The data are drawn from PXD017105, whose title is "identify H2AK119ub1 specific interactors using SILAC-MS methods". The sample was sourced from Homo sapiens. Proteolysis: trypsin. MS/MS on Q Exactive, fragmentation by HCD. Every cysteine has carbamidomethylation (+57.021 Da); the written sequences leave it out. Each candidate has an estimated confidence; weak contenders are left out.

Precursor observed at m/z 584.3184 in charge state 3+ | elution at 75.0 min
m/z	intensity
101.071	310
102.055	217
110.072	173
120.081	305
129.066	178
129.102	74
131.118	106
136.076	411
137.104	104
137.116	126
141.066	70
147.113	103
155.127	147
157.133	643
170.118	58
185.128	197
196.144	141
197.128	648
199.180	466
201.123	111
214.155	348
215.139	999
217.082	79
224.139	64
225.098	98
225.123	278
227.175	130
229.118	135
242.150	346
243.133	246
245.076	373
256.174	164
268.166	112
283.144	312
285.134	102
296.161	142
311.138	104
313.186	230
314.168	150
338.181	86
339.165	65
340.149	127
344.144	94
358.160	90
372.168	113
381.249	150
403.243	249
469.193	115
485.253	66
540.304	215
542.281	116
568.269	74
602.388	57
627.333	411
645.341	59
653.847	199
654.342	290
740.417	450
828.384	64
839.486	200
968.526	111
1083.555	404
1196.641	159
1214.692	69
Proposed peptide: ELAIQIDEVLSHFTK(+8) - 99%
Modified residues: a heavy SILAC label on K15 | Formula: C73[13C]6H127N17[15N]2O25 | Theoretical neutral mass: 1749.9392 Da | Error: -3.4 ppm | Matched intensity: 71% | Species: Homo sapiens | Stretches of unproven order: E1-L2, I4-Q5
Annotated peaks: Imm-Q (101.071), a1 (102.055), Imm-H (110.072), Imm-F (120.081), y1-H2O (137.116), y1 (155.127), LA-CO internal (157.133), LA internal (185.128), LS internal (201.123), IQ-CO internal (214.155), a2 (215.139), DE-CO internal (217.082), SH internal (225.098), b2-H2O (225.123), ID internal (229.118), IQ internal (242.150), b2 (243.133), DE internal (245.076), y2 (256.174), HF internal (285.134), b3-H2O (296.161), AIQ internal (313.186), b3 (314.168), LSH internal (338.181), IDE-H2O internal (340.149), DEV internal (344.144), IDE internal (358.160), SHF internal (372.168), y3 (403.243), LSHF internal (485.253), y4 (540.304), y9 2+ (542.281), y5 (627.333), y11-H2O 2+ (653.847), y11-NH3 2+ (654.342), y6 (740.417), y7 (839.486), y8 (968.526), y9 (1083.555), y10 (1196.641)